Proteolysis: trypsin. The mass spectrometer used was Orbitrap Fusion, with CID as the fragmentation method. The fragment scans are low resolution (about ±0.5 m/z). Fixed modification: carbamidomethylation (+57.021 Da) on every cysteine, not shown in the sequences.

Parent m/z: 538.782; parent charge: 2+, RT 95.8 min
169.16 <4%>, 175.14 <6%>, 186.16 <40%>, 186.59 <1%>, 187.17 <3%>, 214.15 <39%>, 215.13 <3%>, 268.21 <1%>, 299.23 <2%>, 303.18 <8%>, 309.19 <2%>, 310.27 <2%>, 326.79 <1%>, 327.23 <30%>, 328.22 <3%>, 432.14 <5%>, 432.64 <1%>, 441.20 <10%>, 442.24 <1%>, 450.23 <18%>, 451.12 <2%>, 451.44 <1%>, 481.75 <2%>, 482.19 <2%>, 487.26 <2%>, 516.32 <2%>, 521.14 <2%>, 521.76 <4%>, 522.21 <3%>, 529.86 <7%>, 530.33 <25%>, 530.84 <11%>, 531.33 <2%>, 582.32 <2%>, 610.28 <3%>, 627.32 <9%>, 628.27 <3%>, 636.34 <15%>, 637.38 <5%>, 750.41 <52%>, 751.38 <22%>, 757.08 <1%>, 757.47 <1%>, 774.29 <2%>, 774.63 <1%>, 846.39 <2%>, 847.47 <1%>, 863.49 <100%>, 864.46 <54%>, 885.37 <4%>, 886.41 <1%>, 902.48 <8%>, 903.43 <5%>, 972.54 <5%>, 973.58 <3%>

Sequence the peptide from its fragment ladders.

The 2+ precursor ion, m/z 538.782, has neutral mass 1075.549 Da.

In the y series, reading runs from the C-terminus and begins at water plus a proton (19.018):
y1 175.14: +156.12 = R
y2 303.18: +128.04 = K/Q
y3 450.23: +147.05 = F
y4 636.34: +186.11 = W
y5 750.41: +114.07 = N
y6 863.49: +113.08 = L/I
Gap from the last y ion to MH+: 213.07 = perhaps G + R, or N + V (order unknown)

b series, read from the N-terminus, beginning at a proton (1.007):
b2 214.15: +213.14 = perhaps G + R, or N + V (order unknown)
b3 327.23: +113.08 = L/I
b4 441.20: +113.97 = N
b5 627.32: +186.12 = W
b6 774.29: +146.97 = F
b7 902.48: +128.19 = K/Q
MH+ - H2O - last b ion: 156.07 = R

Putting the steps together: <213.14>LNWF(K/Q)R. This is not a full sequence. Each L may be isoleucine.

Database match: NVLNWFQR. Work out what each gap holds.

The gap of 213.14 is NV, calculated 213.111.
Whole peptide: calculated 1075.556 Da, measured 1075.549.

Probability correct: 0.99
Peak assignments:
| m/z | ion |
|---|---|
| 175.14 | y1 |
| 186.16 | a2 |
| 214.15 | b2 |
| 299.23 | a3 |
| 303.18 | y2 |
| 310.27 | b3-NH3 |
| 327.23 | b3 |
| 441.20 | b4 |
| 442.24 | b4 13C |
| 450.23 | y3 |
| 451.12 | y3 13C |
| 529.86 | precursor-H2O++ |
| 610.28 | b5-NH3 |
| 627.32 | b5 |
| 628.27 | b5 13C |
| 636.34 | y4 |
| 637.38 | y4 13C |
| 750.41 | y5 |
| 751.38 | y5 13C |
| 774.29 | b6 |
| 846.39 | y6-NH3 |
| 847.47 | y6-NH3 13C |
| 863.49 | y6 |
| 864.46 | y6 13C |
| 885.37 | b7-NH3 |
| 886.41 | b7-NH3 13C |
| 902.48 | b7 |
| 903.43 | b7 13C |